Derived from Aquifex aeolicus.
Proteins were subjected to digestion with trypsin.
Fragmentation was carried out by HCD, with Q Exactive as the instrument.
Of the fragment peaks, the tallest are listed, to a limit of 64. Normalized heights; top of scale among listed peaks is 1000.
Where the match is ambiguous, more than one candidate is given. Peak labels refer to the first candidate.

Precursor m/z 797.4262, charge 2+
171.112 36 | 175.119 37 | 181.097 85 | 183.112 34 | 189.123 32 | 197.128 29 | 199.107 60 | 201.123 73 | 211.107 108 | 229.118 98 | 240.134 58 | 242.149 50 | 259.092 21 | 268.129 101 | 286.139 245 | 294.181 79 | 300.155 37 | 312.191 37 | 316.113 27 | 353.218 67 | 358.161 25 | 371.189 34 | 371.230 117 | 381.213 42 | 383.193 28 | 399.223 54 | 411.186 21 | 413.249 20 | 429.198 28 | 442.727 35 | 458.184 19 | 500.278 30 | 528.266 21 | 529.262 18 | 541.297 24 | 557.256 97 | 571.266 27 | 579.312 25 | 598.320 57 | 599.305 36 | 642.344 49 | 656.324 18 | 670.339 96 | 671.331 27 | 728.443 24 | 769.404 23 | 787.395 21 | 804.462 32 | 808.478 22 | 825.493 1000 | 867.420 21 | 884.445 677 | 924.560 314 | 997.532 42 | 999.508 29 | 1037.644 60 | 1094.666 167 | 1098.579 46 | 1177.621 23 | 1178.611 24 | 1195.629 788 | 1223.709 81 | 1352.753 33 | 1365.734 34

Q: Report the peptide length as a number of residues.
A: A total of 15 residues.

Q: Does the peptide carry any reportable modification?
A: None.

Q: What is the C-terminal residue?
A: It is arginine (R).

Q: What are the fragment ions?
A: y1 +R (175.119) | y4 +EPV (500.278) | y7 +GTE (787.395) | y8 +P (884.445) | y8^2+ (442.727) | y9 +I (997.532) | y10 +T (1098.579) | y11 +P (1195.629) | y11^2+ (598.320) | y13 +GL (1365.734) | b2 +EV (229.118) | b3 +G (286.139) | b4 +L (399.223) | y8-17 (867.420) | y11-18 (1177.621) | y11-17 (1178.611) | b2-18 (211.107) | b3-18 (268.129) | b4-18 (381.213) | b6-18 (579.312) | a2 (201.123) | a4 (371.230) | internal GL (171.112) | internal PT-18 (181.097) | internal PV (197.128) | internal PT (199.107) | internal EE (259.092) | internal LPT-18 (294.181) | internal LPT (312.191)

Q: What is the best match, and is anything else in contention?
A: EVGLPTIPGTEEPVR
Est. probability: 99%